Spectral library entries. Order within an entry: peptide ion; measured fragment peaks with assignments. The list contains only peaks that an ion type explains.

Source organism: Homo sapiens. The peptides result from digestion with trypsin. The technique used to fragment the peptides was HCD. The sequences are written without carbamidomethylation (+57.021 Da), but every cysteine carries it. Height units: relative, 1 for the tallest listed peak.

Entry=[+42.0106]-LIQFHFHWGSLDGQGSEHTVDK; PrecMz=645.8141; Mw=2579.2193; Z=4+
# ProductMz	Height	annotation
120.081	0.38	imm F
129.103	0.64	y1-H2O
130.087	0.55	y1-NH3
147.113	0.72	y1
159.092	0.38	imm W
242.150	0.33	internal-IQ
262.140	0.56	y2
341.194	0.16	b5^2
361.208	0.24	y3
436.710	0.26	y8^2
462.257	0.43	y4
483.262	0.45	b7^2
492.225	0.17	y9-NH3^2
508.590	0.19	b12^3
529.250	0.21	y10^2
581.307	0.18	y5-H2O
599.317	0.46	y5
604.809	0.26	b9^2
639.321	0.40	b10-H2O^2
648.327	0.35	b10^2
710.335	0.17	y6-H2O
728.358	0.20	y6
762.382	0.45	b12^2
790.895	0.27	b13^2
815.389	0.28	y7
828.454	0.63	b6
854.397	0.19	y8-H2O
872.411	1.00	y8
965.517	0.34	b7
983.447	0.16	y9-NH3
1057.489	0.22	y10
1172.520	0.16	y11
//
How sure: confident

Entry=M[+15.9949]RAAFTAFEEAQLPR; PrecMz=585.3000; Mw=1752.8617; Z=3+
# ProductMz	Height	annotation
101.072	0.06	imm Q
102.055	0.09	imm E
120.081	1.00	imm F
158.092	0.05	y1-NH3
175.119	0.25	y1
255.144	0.09	y2-NH3
272.172	0.16	y2
385.257	0.07	y3
446.217	0.04	b4
513.314	0.12	y4
593.279	0.05	b5
676.322	0.06	b6-H2O
694.339	0.07	b6
701.371	0.07	b7-CH4SO
713.388	0.16	y6
737.375	0.05	a7
765.369	0.20	b7
842.434	0.15	y7
848.445	0.04	b8-CH4SO
989.509	0.07	y8
//
How sure: probable

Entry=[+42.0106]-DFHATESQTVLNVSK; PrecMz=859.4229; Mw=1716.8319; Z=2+
# ProductMz	Height	annotation
110.072	0.59	imm H
120.082	0.26	imm F
129.103	0.31	y1-H2O
130.088	0.11	y1-NH3
147.114	0.25	y1
216.136	0.11	y2-H2O
228.136	0.11	internal-LN
234.147	0.51	y2
277.120	0.22	a2
285.137	0.13	internal-FH
333.217	0.20	y3
356.175	0.10	internal-FHA
414.180	0.30	a3
442.175	1.00	b3
447.261	0.41	y4
513.213	0.64	b4
521.223	0.11	b9-H2O^2
560.346	0.32	y5
570.759	0.12	b10-H2O^2
614.261	0.25	b5
659.414	0.13	y6
707.376	0.38	y13^2
725.289	0.15	b6-H2O
743.301	0.19	b6
760.459	0.17	y7
780.909	0.33	y14^2
850.425	0.42	precursor-H2O^2
888.518	0.10	y8
958.402	0.12	b8
975.561	0.22	y9
1041.444	0.24	b9-H2O
1059.437	0.16	b9
1104.602	0.24	y10
1140.508	0.23	b10-H2O
1158.518	0.22	b10
1205.646	0.67	y11
1271.607	0.20	b11
1276.685	0.69	y12
1385.641	0.13	b12
1484.710	0.13	b13
//
How sure: confident